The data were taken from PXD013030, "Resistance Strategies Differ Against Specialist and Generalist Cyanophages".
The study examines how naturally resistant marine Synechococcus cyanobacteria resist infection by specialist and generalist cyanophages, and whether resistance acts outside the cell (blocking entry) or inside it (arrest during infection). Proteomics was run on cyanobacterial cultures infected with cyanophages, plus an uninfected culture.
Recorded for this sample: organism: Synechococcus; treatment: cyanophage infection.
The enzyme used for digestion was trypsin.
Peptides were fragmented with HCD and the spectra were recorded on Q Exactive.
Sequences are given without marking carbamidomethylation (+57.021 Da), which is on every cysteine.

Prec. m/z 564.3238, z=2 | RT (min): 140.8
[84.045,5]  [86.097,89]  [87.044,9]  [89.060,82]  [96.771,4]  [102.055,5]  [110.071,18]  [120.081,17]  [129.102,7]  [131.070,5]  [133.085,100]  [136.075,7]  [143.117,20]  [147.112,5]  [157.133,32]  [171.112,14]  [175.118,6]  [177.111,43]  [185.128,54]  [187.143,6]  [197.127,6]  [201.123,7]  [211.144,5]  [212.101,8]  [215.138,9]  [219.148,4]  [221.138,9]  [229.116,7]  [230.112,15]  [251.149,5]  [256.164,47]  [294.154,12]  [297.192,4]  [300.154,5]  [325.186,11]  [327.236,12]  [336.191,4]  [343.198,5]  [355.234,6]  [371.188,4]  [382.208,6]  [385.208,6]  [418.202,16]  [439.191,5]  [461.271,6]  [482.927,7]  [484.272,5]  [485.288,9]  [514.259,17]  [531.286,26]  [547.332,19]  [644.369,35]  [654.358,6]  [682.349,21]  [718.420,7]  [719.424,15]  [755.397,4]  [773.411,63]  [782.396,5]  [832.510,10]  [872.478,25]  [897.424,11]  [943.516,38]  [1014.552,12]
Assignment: LAAVELINRE - high
Formula: C49H86N14O16
Error: -1.4 ppm
Explained intensity: 50%
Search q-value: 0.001
Peptide ends: one end was not made by the enzyme
Order not fixed by the main ion series: N8-E10
Peak labels: 84.045 -> imm. E-H2O | 86.097 -> imm. L/I | 102.055 -> imm. E | 143.117 -> internal-AV-CO | 157.133 -> a2 | 171.112 -> internal-AV | 185.128 -> b2 | 201.123 -> internal-VE-CO | 229.116 -> internal-VE | 256.164 -> b3 | 300.154 -> internal-AVE | 327.236 -> a4 | 355.234 -> b4 | 371.188 -> internal-AAVE | 418.202 -> y3 | 484.272 -> b5 | 514.259 -> y4-NH3 | 531.286 -> y4 | 644.369 -> y5 | 755.397 -> y6-H2O | 773.411 -> y6 | 872.478 -> y7 | 943.516 -> y8 | 1014.552 -> y9